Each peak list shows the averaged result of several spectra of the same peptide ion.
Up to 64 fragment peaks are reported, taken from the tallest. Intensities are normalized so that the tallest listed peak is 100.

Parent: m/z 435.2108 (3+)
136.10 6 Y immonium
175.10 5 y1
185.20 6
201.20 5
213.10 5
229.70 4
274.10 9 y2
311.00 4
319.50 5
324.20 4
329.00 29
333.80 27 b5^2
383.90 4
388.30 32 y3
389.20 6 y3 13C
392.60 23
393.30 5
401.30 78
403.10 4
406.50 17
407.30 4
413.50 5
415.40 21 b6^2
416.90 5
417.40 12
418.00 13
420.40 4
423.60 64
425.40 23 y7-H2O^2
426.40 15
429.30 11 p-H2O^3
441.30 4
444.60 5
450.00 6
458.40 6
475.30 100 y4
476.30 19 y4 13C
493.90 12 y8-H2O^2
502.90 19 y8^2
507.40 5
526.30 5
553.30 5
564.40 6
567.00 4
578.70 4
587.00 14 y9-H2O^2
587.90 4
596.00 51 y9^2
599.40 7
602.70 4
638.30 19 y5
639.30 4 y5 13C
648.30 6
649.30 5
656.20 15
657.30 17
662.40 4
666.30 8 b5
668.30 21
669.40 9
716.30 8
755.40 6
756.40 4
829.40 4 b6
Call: LWHNDYSNVR
Posterior probability: 0.99
PTMs: none; Molecular formula: C58H82N18O17; Theoretical neutral mass: 1302.6105 Da; Cleavages seen: 7 of 9; Protein match: Protein lsb5 (lsb5, P87308); Protein positions: 120-129; Organism: Schizosaccharomyces pombe

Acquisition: Sampled organism(s): Schizosaccharomyces pombe. Fragmentation technique: CID. Low-resolution MS/MS; allow 0.5 m/z on fragment masses.